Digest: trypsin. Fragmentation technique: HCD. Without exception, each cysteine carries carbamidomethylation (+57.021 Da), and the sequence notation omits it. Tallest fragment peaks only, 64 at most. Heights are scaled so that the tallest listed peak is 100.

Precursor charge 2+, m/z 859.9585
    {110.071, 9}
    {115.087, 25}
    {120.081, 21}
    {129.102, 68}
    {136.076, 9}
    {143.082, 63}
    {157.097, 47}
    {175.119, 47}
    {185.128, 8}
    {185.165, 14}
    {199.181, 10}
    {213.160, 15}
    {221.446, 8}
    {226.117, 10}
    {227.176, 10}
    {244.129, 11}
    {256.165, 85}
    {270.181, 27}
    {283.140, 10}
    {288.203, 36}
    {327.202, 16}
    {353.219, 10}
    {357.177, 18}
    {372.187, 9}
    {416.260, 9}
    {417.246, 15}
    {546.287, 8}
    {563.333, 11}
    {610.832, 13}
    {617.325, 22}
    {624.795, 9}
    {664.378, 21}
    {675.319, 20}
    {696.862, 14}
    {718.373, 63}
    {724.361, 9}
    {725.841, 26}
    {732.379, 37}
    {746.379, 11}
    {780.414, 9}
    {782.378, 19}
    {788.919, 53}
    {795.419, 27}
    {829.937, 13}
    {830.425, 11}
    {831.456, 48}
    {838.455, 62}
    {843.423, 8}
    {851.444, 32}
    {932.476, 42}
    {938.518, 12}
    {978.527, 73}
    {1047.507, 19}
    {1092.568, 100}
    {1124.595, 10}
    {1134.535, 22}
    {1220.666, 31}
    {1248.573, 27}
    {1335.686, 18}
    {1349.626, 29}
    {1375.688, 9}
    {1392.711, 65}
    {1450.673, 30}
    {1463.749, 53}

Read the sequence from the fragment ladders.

Converting the precursor at m/z 859.9585 (2+) to neutral mass gives 1717.902 Da.

Beginning at water plus a proton (19.018), read the y ions from the C-terminus:
y1 175.119: +156.101 = R
y2 288.203: +113.084 = L/I
y3 417.246: +129.043 = E
y4 546.287: +129.041 = E
y5 617.325: +71.038 = A
y6 718.373: +101.048 = T
y7 831.456: +113.083 = L/I
y8 978.527: +147.071 = F
y9 1092.568: +114.041 = N
y10 1220.666: +128.098 = K
y11 1335.686: +115.020 = D
y12 1392.711: +57.025 = G
y13 1463.749: +71.038 = A
From the end of the y ladder to the whole peptide (MH+): 255.16 = a mass that would fit R + V

b ions in order from the N-terminus, measured from a proton (1.007):
b(n) 143.082: +142.075 = perhaps A + A
b(n) 256.165: +113.083 = L/I
b(n) 327.202: +71.037 = A

From these steps alone: [142.075 Da]LAGDKNFLTAEELR. L = Leu or Ile.

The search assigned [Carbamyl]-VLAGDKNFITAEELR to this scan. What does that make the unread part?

Gap 142.075 -> [Carbamyl]-V (142.074)
Calculated mass 1717.900 Da; observed 1717.902 Da.

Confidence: 99%
Peak assignments: 115.087 [a1]; 120.081 [F immonium]; 143.082 [b1]; 175.119 [y1]; 185.128 [LA internal]; 244.129 [DK internal]; 256.165 [b2]; 288.203 [y2]; 327.202 [b3]; 357.177 [LAGD internal]; 372.187 [AGDK internal]; 417.246 [y3]; 546.287 [y4]; 610.832 [y10²⁺]; 617.325 [y5]; 696.862 [y12²⁺]; 718.373 [y6]; 724.361 [b7-NH3]; 732.379 [y13²⁺]; 780.414 [y14-NH3²⁺]; 788.919 [y14²⁺]; 831.456 [y7]; 851.444 [prec-NH3²⁺]; 978.527 [y8]; 1092.568 [y9]; 1220.666 [y10]; 1335.686 [y11]; 1375.688 [y12-NH3]; 1392.711 [y12]; 1463.749 [y13]